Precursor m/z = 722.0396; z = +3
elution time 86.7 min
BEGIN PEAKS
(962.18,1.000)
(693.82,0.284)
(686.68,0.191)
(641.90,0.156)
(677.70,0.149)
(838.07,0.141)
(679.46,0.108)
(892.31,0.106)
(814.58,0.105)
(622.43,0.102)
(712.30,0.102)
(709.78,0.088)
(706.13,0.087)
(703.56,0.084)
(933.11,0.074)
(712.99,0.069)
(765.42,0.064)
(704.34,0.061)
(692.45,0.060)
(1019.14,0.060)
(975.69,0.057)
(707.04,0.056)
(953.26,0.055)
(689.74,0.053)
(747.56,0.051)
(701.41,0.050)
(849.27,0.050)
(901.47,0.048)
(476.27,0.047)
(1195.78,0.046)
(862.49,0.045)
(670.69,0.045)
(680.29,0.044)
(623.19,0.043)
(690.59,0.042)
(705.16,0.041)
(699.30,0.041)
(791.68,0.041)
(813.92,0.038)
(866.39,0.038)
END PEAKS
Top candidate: KIPEDLDYSKIDSLATEAR
Assignment confidence: highly likely, 90%
Elemental formula: C94H154N24O34
Precursor mass error: -4.1 ppm
Explained intensity: 45%
Bond coverage: 8 of 18
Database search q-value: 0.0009
Protein's organism: Staphylococcus aureus
Assigned peaks: 476.27: y4; 641.90: y17+++; 677.70: y12++; 679.46: b6-NH3 or y18+++; 709.78: b12++; 747.56: y7; 791.68: y14++; 849.27: y15++; 862.49: y8; 962.18: y17++; 975.69: y9

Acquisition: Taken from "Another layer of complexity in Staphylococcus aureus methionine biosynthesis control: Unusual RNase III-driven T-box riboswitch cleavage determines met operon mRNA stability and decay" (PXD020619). This sample is of Staphylococcus aureus subsp. aureus str. Newman origin. Experimental condition: strain: Newman; material: cells; medium: chemically defined medium without methionine; treatment: methionine addition after methionine deprivation; dose: 10 mM methionine; time: 60 min after methionine addition; method: Orbitrap Elite, label-free. The digestion used trypsin. The spectra were recorded with CID fragmentation. MS2 resolution: low (0.5 m/z tolerance).